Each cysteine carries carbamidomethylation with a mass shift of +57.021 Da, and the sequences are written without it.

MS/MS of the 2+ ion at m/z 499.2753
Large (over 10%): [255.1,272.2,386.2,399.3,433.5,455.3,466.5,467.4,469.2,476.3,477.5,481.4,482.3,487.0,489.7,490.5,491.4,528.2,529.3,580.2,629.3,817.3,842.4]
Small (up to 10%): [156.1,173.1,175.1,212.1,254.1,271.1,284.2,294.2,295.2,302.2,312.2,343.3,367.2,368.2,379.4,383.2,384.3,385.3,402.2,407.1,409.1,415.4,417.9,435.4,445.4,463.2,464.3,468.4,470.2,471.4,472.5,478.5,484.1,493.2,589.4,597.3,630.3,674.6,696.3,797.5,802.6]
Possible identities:
1. SLTVQGKQH (99%)
PTMs: none
Calculated monoisotopic mass: 996.5352 Da
Precursor mass error: +0.8 ppm
Bond coverage: 5 of 8
Protein's organism: Homo sapiens
Termini: one end was not made by the enzyme
Order not fixed by the main ion series: S1-L2, G6-Q8
Assignments: 156.1: y1, 173.1: a2, 302.2: b3, 383.2: b4-H2O, 399.3: y7^2, 469.2: y4, 470.2: y4 13C, 490.5: prec-H2O^2, 580.2: y5-NH3, 597.3: y5, 797.5: y7, 842.4: b8

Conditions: The material is from Homo sapiens. Experimental condition: method: Orbitrap Fusion Lumos, chymotrypsin digest, CID. The protein sample was treated with chymotrypsin for digestion. Dissociation method: CID. Fragments were measured at unit resolution, so match them within 0.5 m/z.